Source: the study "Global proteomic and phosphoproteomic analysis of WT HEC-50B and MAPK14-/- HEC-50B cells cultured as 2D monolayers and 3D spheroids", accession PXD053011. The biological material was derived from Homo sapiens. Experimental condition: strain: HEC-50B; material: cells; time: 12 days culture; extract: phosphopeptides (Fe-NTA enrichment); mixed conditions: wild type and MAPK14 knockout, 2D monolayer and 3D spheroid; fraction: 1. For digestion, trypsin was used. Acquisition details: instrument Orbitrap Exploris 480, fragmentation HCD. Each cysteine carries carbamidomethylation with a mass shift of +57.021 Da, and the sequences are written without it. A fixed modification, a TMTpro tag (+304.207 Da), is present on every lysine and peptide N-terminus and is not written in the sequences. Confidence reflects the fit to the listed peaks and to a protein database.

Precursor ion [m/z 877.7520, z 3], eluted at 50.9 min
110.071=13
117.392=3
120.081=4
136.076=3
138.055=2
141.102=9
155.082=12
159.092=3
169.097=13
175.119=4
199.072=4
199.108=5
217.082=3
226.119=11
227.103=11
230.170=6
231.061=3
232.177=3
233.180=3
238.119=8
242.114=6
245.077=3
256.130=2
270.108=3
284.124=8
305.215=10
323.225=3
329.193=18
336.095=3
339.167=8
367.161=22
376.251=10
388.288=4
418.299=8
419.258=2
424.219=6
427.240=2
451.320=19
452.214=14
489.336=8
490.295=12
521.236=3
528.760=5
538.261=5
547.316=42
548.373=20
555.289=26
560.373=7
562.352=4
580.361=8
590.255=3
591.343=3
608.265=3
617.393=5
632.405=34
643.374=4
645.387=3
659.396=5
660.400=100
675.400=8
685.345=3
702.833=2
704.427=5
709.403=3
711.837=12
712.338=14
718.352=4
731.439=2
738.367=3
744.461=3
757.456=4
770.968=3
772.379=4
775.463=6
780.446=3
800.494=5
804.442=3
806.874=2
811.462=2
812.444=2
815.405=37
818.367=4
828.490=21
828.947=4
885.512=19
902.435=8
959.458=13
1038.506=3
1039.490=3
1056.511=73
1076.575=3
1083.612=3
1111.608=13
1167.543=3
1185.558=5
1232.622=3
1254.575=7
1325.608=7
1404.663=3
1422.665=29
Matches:
1) ANGLPAGPEPAS[Phospho]EPGSPYPEGPR (confidence 99%)
Theoretical neutral mass: 2630.2339 Da
Error: +0.1 ppm
Intensity explained: 71%
Backbone bonds with an ion: 17 of 22
Protein: Pleckstrin homology domain-containing family A member 6 (PLEKHA6, Q9Y2H5)
Location: 236-258
Stretches of unproven order: P8-E9, P10-S12, P19-E20, G21-P22
Peaks accounted for: 175.12 (y1 +R) | 329.19 (y3 +GP) | 555.29 (y5 +PE) | 718.35 (y6 +Y) | 815.41 (y7 +P) | 902.44 (y8 +S) | 959.46 (y9 +G) | 1056.51 (y10 +P) | 528.76 (y10(2+)) | 1185.56 (y11 +E) | 376.25 (b1 +A) | 490.30 (b2 +N) | 547.32 (b3 +G) | 660.40 (b4 +L) | 757.46 (b5 +P) | 828.49 (b6 +A) | 885.51 (b7 +G) | 1111.61 (b9 +PE) | 538.26 (y5-NH3) | 1038.51 (y10-H2O) | 1039.49 (y10-NH3) | 1167.54 (y11-H2O) | 1254.58 (y12-H3PO4) | 1325.61 (y13-H3PO4) | 1422.67 (y14-H3PO4) | 711.84 (y14-H3PO4(2+)) | 643.37 (b4-NH3) | 811.46 (b6-NH3) | 632.41 (a4) | 800.49 (a6) | 1083.61 (a9) | 141.10 (int PA-CO) | 155.08 (int GP) | 169.10 (int PA) | 199.11 (int PE-CO) | 226.12 (int PAG) | 227.10 (int PE) | 242.11 (int PGS) | 284.12 (int GPE) | 336.10 (int PAS[Phospho]) | 339.17 (int PGSP) | 452.21 (int PAGPE) | 136.08 (immonium Y) | 305.22 (tag ion) | 712.34 (y14-H3PO4(2+)+i)